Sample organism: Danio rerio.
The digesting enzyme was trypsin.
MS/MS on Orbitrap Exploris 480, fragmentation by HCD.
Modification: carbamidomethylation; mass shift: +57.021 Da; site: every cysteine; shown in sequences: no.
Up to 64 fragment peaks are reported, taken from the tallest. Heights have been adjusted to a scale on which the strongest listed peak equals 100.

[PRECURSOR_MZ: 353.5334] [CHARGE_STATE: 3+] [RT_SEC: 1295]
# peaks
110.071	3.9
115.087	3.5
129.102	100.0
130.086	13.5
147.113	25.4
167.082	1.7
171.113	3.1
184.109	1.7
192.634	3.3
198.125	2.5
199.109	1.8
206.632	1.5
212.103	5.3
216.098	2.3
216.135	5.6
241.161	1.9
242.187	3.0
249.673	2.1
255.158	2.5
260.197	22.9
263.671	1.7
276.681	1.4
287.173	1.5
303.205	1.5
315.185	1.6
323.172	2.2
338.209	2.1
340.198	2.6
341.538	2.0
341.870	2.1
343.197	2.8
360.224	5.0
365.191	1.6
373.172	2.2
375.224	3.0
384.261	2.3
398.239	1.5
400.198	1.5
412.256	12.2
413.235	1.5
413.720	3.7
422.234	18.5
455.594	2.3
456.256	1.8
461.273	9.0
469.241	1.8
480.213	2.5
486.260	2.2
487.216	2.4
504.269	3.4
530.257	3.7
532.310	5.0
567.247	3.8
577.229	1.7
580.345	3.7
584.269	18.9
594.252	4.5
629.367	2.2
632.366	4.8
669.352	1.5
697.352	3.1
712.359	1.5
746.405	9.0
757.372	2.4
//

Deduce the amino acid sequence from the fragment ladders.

With a charge of 3+, the precursor at m/z 353.5334 amounts to 1057.578 Da as a neutral molecule.

For the y series, read from the C-terminus and start from water plus a proton (19.018):
y1 147.113: +128.095 = K
y2 260.197: +113.084 = L/I
y3 375.224: +115.027 = D
y4 504.269: +129.045 = E
y5 632.366: +128.097 = K
y6 746.405: +114.039 = N
Remainder from the last y ion to MH+: 312.18 = an unread stretch

Combined: <gap 312.18>NKEDLK. These steps give only the mass of each gap. Mass does not tell L from I, so L stands for either.

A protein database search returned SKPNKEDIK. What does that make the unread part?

312.18: SKP, 312.180 by calculation
The peptide's calculated mass is 1057.577 Da.

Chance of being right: 0.99
Peak assignments: 129.102 -> y1-H2O; 130.086 -> y1-NH3; 147.113 -> y1; 198.125 -> b2-H2O; 199.109 -> b2-NH3; 216.135 -> b2; 242.187 -> y2-H2O; 260.197 -> y2; 340.198 -> internal KPN; 365.191 -> y6-NH3^2; 373.172 -> internal KED; 375.224 -> y3; 400.198 -> b7^2; 413.720 -> y7-NH3^2; 422.234 -> y7^2; 469.241 -> internal PNKE; 486.260 -> y4-H2O; 487.216 -> internal NKED; 504.269 -> y4; 584.269 -> internal PNKED; 632.366 -> y5; 697.352 -> internal PNKEDI; 746.405 -> y6